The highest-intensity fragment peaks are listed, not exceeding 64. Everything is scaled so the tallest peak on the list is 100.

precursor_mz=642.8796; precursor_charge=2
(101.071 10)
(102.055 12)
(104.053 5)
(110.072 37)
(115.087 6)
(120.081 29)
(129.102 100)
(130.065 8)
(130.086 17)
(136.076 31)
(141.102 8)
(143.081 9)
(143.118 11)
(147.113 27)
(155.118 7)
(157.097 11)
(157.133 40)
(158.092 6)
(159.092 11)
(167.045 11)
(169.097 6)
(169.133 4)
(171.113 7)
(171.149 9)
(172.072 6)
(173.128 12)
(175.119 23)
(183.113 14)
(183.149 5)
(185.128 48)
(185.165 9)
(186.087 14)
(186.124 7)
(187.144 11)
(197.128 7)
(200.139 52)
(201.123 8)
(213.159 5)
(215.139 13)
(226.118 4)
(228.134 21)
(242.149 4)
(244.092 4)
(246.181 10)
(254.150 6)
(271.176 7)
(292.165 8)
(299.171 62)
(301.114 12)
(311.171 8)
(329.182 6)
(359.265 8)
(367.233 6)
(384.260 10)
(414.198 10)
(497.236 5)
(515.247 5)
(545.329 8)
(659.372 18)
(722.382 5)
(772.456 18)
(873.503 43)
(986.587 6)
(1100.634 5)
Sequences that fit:
  LANITINGEIVK [99%]
PTMs: none | Formula: C57H101N15O18 | Bonds covered: 9 of 11 | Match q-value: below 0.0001 | Source protein: Uncharacterized protein (VSAL_I1917, B6EGM2) | Measured neutral mass: 1283.745 Da | Stretches of unproven order: L1-A2, G8-E9
Matched peaks:
102.055 Imm-E
129.102 y1-H2O
130.086 y1-NH3
147.113 y1
157.133 a2
185.128 b2
246.181 y2
271.176 a3
299.171 b3
301.114 int(NGE)
311.171 int(NIT-H2O)
329.182 int(NIT)
359.265 y3
414.198 int(INGE)
545.329 y5
659.372 y6
772.456 y7
873.503 y8
986.587 y9
1100.634 y10

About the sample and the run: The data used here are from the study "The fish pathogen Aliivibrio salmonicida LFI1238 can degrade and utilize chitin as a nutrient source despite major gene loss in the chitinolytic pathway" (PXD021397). Organism: Aliivibrio salmonicida LFI1238. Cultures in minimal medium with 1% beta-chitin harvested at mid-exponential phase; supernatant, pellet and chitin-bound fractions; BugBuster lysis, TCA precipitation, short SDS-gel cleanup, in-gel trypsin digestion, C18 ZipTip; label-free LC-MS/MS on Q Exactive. Conditions of this sample: strain: LFI1238; medium: minimal medium with 1% beta-chitin as sole carbon source; time: mid-exponential phase. Digestion of the proteins employed trypsin. The instrument in this experiment was Q Exactive; ions were fragmented by HCD.